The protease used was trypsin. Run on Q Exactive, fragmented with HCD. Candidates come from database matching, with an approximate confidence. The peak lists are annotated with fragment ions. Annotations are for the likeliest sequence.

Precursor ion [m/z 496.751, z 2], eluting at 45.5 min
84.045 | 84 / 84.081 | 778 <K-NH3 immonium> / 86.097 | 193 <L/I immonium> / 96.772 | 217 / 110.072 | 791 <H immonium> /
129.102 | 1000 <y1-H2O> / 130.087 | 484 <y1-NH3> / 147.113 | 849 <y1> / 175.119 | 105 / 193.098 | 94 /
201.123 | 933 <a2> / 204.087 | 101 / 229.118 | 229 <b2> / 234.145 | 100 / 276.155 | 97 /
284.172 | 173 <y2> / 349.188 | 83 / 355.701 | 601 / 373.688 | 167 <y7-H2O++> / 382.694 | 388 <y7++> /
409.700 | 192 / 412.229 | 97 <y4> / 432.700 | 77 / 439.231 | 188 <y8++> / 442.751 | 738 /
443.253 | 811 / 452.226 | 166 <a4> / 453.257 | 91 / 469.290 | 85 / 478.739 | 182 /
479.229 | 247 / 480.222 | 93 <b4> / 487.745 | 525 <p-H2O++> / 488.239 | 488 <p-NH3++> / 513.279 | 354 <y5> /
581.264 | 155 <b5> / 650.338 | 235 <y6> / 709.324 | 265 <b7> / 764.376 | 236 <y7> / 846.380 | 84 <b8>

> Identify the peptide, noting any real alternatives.
* DLNHTGAHK, 99%

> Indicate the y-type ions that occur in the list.
y1, y2, y4, y5, y6, y7 and y8.